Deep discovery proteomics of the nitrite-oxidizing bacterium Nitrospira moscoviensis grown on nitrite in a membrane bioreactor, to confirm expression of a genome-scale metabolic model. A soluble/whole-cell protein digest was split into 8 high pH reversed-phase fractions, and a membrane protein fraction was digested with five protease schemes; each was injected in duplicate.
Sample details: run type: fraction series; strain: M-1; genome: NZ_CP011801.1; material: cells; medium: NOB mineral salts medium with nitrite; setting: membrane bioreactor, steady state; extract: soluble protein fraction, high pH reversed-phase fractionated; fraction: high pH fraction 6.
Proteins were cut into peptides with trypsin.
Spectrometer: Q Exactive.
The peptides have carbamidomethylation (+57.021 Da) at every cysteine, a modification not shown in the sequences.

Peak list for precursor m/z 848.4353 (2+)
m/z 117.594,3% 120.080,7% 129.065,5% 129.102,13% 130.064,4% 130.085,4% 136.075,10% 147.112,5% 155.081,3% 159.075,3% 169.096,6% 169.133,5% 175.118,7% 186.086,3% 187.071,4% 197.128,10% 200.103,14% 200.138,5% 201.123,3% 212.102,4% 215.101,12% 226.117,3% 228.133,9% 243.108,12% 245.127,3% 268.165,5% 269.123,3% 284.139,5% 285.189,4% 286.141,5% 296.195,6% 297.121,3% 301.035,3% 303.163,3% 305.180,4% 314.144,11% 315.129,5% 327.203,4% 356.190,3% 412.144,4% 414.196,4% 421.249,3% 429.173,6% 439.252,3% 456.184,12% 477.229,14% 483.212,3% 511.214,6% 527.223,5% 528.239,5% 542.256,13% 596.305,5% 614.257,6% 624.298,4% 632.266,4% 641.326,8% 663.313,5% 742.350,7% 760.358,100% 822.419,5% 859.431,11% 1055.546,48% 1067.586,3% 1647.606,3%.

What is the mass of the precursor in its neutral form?
1694.856 Da, i.e. (m/z − 1.00728) × 2.

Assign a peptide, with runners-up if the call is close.
1. VDAQNLPVVPWGDASK (near certain)

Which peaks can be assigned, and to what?
147.112 -> y1, 305.180 -> y3, 477.229 -> y5, 663.313 -> y6, 760.358 -> y7, 859.431 -> y8, 1055.546 -> y10, 215.101 -> b2, 286.141 -> b3, 414.196 -> b4, 528.239 -> b5, 641.326 -> b6, 129.102 -> y1-18, 130.085 -> y1-17, 742.350 -> y7-18, 511.214 -> b5-17, 624.298 -> b6-17, 159.075 -> internal AS, 169.133 -> internal PV-28, 187.071 -> internal DA, 197.128 -> internal PV, 200.103 -> internal AQ, 200.138 -> internal NL-28, 228.133 -> internal NL, 243.108 -> internal QN, 284.139 -> internal PW, 296.195 -> internal PVV, 314.144 -> internal AQN, 315.129 -> internal DAQ, 356.190 -> internal QNL, 429.173 -> internal DAQN, 456.184 -> internal PWGD, 527.223 -> internal PWGDA, 614.257 -> internal PWGDAS

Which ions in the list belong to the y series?
y1, y3, y5, y6, y7, y8 and y10.

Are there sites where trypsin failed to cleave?
None present.

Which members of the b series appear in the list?
b2, b3, b4, b5 and b6.

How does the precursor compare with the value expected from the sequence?
Calculated m/z: 848.4387; error: -4.0 ppm.